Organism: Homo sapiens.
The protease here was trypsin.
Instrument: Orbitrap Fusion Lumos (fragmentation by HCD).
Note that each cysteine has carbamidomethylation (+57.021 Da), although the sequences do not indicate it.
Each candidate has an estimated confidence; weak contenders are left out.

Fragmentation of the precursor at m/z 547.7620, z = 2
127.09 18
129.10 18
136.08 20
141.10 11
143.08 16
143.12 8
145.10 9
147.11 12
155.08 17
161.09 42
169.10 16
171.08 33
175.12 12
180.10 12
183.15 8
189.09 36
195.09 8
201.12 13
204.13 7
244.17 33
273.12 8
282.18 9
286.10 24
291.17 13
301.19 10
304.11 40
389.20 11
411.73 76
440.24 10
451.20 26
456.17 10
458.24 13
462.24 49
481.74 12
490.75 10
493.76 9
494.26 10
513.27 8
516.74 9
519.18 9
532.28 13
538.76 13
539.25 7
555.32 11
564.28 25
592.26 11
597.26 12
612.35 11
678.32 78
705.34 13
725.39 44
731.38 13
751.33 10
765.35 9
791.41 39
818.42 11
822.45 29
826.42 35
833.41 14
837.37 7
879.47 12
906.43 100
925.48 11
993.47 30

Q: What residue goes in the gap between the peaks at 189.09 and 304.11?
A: The observed gap, 115.02, agrees with the residue mass of aspartate (D), 115.03.

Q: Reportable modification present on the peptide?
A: No modifications to list.

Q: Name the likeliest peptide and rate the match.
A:
- TSDINLCGSK (99%)

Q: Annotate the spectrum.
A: 147.11 is y1 | 291.17 is y3 | 451.20 is y4 | 564.28 is y5 | 678.32 is y6 | 791.41 is y7 | 906.43 is y8 | 993.47 is y9 | 189.09 is b2 | 304.11 is b3 | 129.10 is y1-H2O | 171.08 is b2-H2O | 286.10 is b3-H2O | 161.09 is a2 | 538.76 is parent-H2O^2 | 539.25 is parent-NH3^2

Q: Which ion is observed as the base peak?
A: m/z: 906.43 | Ion: y8 | Description: the last 8 residues (DINLCGSK), charge 1+

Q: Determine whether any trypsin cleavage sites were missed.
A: It has none.

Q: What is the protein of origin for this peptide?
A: Fibrillin-1 (FBN1, P35555), residues 2529 to 2538.